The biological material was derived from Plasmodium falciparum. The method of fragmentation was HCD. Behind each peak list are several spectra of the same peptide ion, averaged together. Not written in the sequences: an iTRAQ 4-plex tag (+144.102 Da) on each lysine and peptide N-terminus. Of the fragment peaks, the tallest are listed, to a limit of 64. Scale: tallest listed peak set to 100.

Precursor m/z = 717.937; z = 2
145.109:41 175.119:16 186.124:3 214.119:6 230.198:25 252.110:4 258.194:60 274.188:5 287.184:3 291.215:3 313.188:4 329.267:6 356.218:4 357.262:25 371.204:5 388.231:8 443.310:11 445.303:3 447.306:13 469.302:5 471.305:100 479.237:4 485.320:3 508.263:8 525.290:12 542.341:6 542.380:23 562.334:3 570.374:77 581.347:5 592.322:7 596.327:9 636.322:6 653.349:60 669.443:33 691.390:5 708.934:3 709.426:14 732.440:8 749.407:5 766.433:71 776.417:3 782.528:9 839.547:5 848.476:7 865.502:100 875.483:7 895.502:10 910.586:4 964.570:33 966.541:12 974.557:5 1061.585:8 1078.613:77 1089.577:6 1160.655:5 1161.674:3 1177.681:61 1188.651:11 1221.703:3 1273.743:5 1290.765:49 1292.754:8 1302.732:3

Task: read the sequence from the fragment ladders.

For precursor m/z 717.937 and charge 2+: neutral mass 1433.859 Da.

y ladder as read from the C-terminus, with water plus a proton (19.018) as the base:
y1 175.119: +156.101 = R
y2 274.188: +99.069 = V
y3 388.231: +114.043 = N
y4 525.290: +137.059 = H
y5 596.327: +71.037 = A
y6 653.349: +57.022 = G
y7 766.433: +113.084 = L/I
y8 865.502: +99.069 = V
y9 964.570: +99.068 = V
y10 1078.613: +114.043 = N
y11 1177.681: +99.068 = V
Intact peptide (MH+) less the final y ion: 257.19 = L/I with the terminal +144.10

The b ions, taken from the N-terminus, build up from a proton (1.007):
b1 258.194: +257.187 = L/I with the terminal +144.10
b2 357.262: +99.068 = V
b3 471.305: +114.043 = N
b4 570.374: +99.069 = V
b5 669.443: +99.069 = V
b6 782.528: +113.085 = L/I
b7 839.547: +57.019 = G
b8 910.586: +71.039 = A

Spectrum assigned to LVNVVLGAHNVR (calc. 1433.859 Da). The steps do not tell L from I, so the letters chosen there are not shown by the ladders.

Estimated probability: 99%
Fragment matches: 145.109 [whole tag], 175.119 [y1], 186.124 [int. VN-CO], 214.119 [int. VN], 230.198 [a1], 252.110 [int. HN], 258.194 [b1], 274.188 [y2], 313.188 [int. VNV], 329.267 [a2], 357.262 [b2], 371.204 [y3-NH3], 388.231 [y3], 443.310 [a3], 471.305 [b3], 508.263 [y4-NH3], 525.290 [y4], 542.380 [a4], 570.374 [b4], 581.347 [b10 2+], 596.327 [y5], 636.322 [y6-NH3], 653.349 [y6], 669.443 [b5], 708.934 [precursor-H2O 2+], 709.426 [precursor-NH3 2+], 749.407 [y7-NH3], 766.433 [y7], 782.528 [b6], 839.547 [b7], 848.476 [y8-NH3], 865.502 [y8], 910.586 [b8], 964.570 [y9], 1061.585 [y10-NH3], 1078.613 [y10], 1160.655 [y11-NH3], 1161.674 [y11-NH3 M+1], 1177.681 [y11]